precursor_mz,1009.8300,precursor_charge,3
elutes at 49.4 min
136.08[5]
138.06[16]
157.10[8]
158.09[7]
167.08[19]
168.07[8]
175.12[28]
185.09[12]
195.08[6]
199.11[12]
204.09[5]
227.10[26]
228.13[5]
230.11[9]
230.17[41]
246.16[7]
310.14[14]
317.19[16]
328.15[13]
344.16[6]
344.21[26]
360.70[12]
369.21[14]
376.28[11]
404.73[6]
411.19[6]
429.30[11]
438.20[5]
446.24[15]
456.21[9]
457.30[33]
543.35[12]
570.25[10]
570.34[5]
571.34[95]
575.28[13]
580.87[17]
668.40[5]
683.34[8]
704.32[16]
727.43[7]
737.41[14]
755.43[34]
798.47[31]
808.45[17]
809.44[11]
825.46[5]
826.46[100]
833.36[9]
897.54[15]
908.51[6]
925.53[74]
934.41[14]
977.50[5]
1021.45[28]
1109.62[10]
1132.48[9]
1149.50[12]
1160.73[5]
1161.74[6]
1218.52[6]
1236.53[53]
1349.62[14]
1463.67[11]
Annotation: y1 +R at 175.12, y2 +A at 246.16, y3 +A at 317.19, y4 +E at 446.24, y5 +E at 575.28, y6 +E at 704.32, y7 +E at 833.36, y8 +T at 934.41, y9 +S at 1021.45, y10 +Q at 1149.50, y11 +S at 1236.53, y12 +L at 1349.62, y13 +N at 1463.67, b1 +(+229.16)-N at 344.21, b2 +L at 457.30, b3 +N at 571.34, b4 +P at 668.40, b5 +S at 755.43, b6 +A at 826.46, b7 +V at 925.53, b9 +PS at 1109.62, y1-NH3 at 158.09, y10-NH3 at 1132.48, y11-H2O at 1218.52, b5-H2O at 737.41, b6-H2O at 808.45, b6-NH3 at 809.44, b7-NH3 at 908.51, a2 at 429.30, a3 at 543.35, a5 at 727.43, a6 at 798.47, a7 at 897.54, internal PS-CO at 157.10, internal PS-H2O at 167.08, internal PS at 185.09, internal PE-CO at 199.11, internal PE at 227.10, internal LN at 228.13, internal TQ at 230.11, internal PET-H2O at 310.14, internal PET at 328.15, internal TQN at 344.16, internal PSPE at 411.19, internal PETQ at 456.21, internal PETQN at 570.25, internal PETQNL at 683.34, whole tag at 230.17
Leading candidate: (+229.16)-NLNPSAVPSPETQNLSQSTEEEEAAR
Confidence: confident
Alternatives: none
Mods: a TMT 6/10/11-plex tag on the N-terminus; Theoretical neutral mass: 3026.4632 Da; Error: +1.7 ppm; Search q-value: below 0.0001; From protein: CMRF35-like molecule 9 (Cd300lg, Q1ERP8); Taxon: Mus musculus; Precursor neutral mass: 3026.468 Da; Residues the ladder does not order: P8-S9, P10-Q13

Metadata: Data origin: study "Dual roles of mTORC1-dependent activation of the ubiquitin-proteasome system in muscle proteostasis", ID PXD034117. The specimen is from Mus musculus. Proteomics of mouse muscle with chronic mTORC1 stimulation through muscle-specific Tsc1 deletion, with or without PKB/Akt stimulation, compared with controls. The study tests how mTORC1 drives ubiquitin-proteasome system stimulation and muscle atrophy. Sample details: material: skeletal muscle. Digest: trypsin. Mass spectrometer: Q Exactive HF.